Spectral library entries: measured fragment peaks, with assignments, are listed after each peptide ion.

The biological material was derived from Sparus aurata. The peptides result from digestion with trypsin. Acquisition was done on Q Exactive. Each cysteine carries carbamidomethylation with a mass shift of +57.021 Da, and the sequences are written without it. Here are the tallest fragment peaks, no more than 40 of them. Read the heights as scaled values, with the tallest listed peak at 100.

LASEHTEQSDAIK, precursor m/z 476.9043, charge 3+
```text
101.07 <19> Imm-Q
102.06 <19> Imm-E
110.07 <80> Imm-H
124.04 <17>
129.10 <94> y1-18
130.09 <58> y1-17
141.07 <23> internal-AS-18
147.11 <100> y1
150.06 <23>
157.10 <20>
157.13 <77> a2
159.08 <29> internal-AS
175.12 <26>
185.09 <14>
185.13 <32> b2
187.07 <20> internal-DA
214.05 <36>
239.11 <17> internal-HT
240.10 <18>
244.09 <19>
249.09 <24>
260.20 <18> y2
331.23 <27> y3
430.27 <49>
495.84 <14>
505.75 <20> y9-18(2+)
514.76 <33> y9(2+)
563.30 <78>
602.35 <16>
620.33 <17>
622.79 <27> y11(2+)
649.30 <28> y12-18(2+)
658.31 <40> y12(2+)
685.39 <15>
703.40 <69>
767.35 <16>
790.39 <21> y7
891.45 <49> y8
985.39 <22>
1056.42 <16>
```
Assignment confidence: 99%

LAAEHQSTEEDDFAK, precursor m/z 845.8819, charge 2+
```text
120.08 <66> Imm-F
129.10 <41> y1-18
130.09 <43> y1-17
136.08 <30>
144.41 <16>
147.11 <51> y1
157.13 <19> a2
175.12 <22>
185.13 <21> b2
196.55 <19>
218.15 <50> y2
240.10 <19>
258.11 <17>
267.11 <24> internal-EH
272.17 <100>
365.22 <41> y3
480.25 <26> y4
494.27 <21> a5
522.27 <50> b5
539.30 <18>
574.68 <17>
644.78 <16> y11-18(2+)
650.33 <38> b6
653.78 <17> y11(2+)
663.78 <17> b12(2+)
724.32 <16> y6
753.82 <17> y13(2+)
754.32 <24> y13(2+)+i
789.34 <16> y14(2+)
820.39 <18> b8-18
837.37 <21> precursor-17(2+)
911.41 <17>
1005.58 <16>
1041.44 <75> y9
1142.42 <18>
1152.47 <30> y10-17
1169.50 <30> y10
1306.56 <21> y11
1326.54 <29> b12
1544.66 <25> b14
```
Assignment confidence: 99%

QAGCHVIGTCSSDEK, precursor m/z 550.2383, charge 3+
```text
129.10 <51> y1-18
130.07 <12> y2-17(2+)
130.09 <21> y1-17
133.04 <14> Imm-C(cam)
147.11 <23> y1
155.08 <22>
175.09 <25>
175.12 <28>
183.08 <11> b2-17
204.13 <10>
239.10 <13>
240.13 <12>
254.61 <9>
258.15 <24> y2-18
262.09 <17> internal-TC
268.61 <16> b5-18(2+)
272.17 <100>
276.16 <20> y2
301.19 <35>
369.12 <8>
478.22 <10> y4
509.19 <12>
517.75 <54>
536.20 <36> b5-18
537.19 <29> b5-17
565.25 <19> y5
608.26 <12>
613.79 <9>
636.26 <32> b6-17
670.80 <18>
671.30 <19>
689.30 <10>
706.31 <18>
725.27 <18> y6
806.36 <9> b8-17
865.33 <9> y8-18
883.35 <29> y8
983.39 <20>
996.43 <15> y9
1111.45 <12>
```
Assignment confidence: 99%